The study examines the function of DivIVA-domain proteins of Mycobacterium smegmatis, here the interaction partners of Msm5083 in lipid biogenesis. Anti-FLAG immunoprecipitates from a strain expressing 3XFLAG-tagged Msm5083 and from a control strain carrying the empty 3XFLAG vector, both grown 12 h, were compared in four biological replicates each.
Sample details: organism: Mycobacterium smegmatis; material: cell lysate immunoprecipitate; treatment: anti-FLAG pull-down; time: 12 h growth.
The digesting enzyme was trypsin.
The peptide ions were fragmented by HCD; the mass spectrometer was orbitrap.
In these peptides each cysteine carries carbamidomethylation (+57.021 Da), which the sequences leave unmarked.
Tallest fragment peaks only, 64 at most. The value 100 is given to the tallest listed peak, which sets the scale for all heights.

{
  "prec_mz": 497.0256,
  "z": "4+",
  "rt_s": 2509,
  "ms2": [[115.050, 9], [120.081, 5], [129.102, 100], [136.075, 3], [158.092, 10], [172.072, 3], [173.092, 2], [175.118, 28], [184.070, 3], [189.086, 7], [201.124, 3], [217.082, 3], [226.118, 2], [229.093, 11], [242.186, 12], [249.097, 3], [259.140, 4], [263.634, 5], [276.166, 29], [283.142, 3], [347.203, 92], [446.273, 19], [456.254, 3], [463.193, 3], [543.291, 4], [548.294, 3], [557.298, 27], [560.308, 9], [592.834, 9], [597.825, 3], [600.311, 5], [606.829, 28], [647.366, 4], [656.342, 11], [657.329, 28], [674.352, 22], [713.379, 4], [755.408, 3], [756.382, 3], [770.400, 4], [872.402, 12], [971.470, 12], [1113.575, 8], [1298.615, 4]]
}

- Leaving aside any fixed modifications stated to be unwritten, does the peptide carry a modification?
  Modifications to report: none.

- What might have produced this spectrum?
  LKSEVGDRVEVVGGNVATR
Confidence in the match: 0.98

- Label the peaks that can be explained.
  115.050 -> internal GG; 158.092 -> y1-NH3; 172.072 -> internal GN; 173.092 -> internal AT; 175.118 -> y1; 189.086 -> internal SE-CO; 217.082 -> internal SE; 229.093 -> internal GGN; 242.186 -> b2; 259.140 -> y2-NH3; 276.166 -> y2; 347.203 -> y3; 446.273 -> y4; 543.291 -> y5-NH3; 548.294 -> b10-H2O(2+); 557.298 -> b10(2+); 560.308 -> y5; 597.825 -> b11-H2O(2+); 600.311 -> y6-NH3; 606.829 -> b11(2+); 647.366 -> b12-H2O(2+); 656.342 -> y7-H2O; 657.329 -> y7-NH3; 674.352 -> y7; 713.379 -> b14(2+); 755.408 -> y8-H2O; 756.382 -> y8-NH3; 770.400 -> b15(2+); 1113.575 -> b10